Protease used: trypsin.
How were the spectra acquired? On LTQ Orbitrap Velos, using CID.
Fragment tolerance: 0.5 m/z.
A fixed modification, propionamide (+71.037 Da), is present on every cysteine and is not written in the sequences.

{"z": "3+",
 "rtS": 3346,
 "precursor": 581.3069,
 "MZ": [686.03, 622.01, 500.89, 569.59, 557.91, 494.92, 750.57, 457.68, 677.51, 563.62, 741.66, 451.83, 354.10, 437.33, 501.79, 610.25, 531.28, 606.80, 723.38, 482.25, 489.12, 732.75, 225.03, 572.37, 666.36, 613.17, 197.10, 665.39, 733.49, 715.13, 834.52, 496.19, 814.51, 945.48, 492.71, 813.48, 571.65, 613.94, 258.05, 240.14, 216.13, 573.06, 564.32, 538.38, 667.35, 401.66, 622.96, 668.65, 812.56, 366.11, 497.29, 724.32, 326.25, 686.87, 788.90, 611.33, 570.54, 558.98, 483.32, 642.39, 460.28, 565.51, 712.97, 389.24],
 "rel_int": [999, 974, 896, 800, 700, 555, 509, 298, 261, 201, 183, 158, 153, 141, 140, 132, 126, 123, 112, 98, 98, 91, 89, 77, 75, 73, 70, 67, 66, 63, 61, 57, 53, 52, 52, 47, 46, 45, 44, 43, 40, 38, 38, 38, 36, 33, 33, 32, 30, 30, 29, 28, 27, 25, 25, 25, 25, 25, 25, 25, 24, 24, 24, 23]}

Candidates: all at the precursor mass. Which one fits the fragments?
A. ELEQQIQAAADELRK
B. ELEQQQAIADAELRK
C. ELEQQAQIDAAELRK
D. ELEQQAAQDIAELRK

ELEQQIQAAADELRK (A). Series b and y, matched ions: 9 for A, 6 for B, 5 for C and 4 for D.

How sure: near certain, 99%
Peaks accounted for: 225.03 -> b2-H2O, 354.10 -> b3-H2O, 437.33 -> y8++, 457.68 -> y12+++, 482.25 -> b4-H2O, 483.32 -> b4-H2O M+1, 500.89 -> y13+++, 557.91 -> y10++, 610.25 -> b5-H2O, 622.01 -> y11++, 642.39 -> y5-H2O, 686.03 -> y12++, 723.38 -> b6-H2O, 741.66 -> y13-H2O++ or b6, 750.57 -> y13++